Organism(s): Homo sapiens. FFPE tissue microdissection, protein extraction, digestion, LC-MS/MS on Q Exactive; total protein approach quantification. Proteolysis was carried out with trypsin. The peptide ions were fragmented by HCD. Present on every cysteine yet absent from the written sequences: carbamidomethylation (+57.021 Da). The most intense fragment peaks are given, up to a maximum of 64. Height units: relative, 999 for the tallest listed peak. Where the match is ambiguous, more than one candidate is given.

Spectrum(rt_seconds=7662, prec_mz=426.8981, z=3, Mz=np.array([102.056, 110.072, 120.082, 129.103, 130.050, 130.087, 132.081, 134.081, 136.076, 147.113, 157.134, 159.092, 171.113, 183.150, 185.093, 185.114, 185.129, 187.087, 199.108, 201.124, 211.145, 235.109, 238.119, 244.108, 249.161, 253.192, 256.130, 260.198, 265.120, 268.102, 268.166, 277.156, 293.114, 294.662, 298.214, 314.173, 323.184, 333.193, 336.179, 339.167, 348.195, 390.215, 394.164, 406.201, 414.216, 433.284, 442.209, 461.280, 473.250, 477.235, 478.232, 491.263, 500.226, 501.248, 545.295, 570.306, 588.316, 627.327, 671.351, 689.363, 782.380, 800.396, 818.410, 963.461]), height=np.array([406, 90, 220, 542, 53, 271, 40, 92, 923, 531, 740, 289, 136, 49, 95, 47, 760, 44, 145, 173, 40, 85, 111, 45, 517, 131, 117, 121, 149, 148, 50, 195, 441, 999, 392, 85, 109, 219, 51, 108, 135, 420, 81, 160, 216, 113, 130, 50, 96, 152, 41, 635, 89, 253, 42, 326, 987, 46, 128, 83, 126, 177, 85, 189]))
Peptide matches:
* IALYETPTGWK | 99%
Modified residues: none
Molecular formula: C61H91N13O17
Monoisotopic mass: 1277.6656 Da
Explained intensity: 82%
Backbone bonds with an ion: 9 of 10
Protein: Phosphoglucomutase-1 (PGM1, P36871)
Measured neutral mass: 1277.672 Da
Peaks accounted for: 294.662: y5²⁺, 588.316: y5, 136.076: imm Y, 185.129: b2, 157.134: a2, 491.263: y4, 129.103: y1-H2O, 147.113: y1, 249.161: internal-LY-CO, 293.114: internal-YE, 390.215: y3, 102.056: imm E, 298.214: b3, 570.306: y5-H2O, 159.092: imm W, 130.087: y1-NH3, 333.193: y2, 277.156: internal-LY, 963.461: y8-H2O, 800.396: y7-H2O, 406.201: internal-LYE, 477.235: internal-ALYE, 265.120: internal-YE-CO, 199.108: internal-TP, 171.113: internal-TP-CO, 348.195: internal-ALY, 442.209: internal-PTGW, 671.351: y6-H2O, 256.130: internal-PTG, 433.284: a4, 238.119: internal-PTG-H2O, 473.250: y4-H2O, 818.410: y7, 689.363: y6, 394.164: internal-YET, 336.179: y6-H2O²⁺, 461.280: b4, 244.108: internal-GW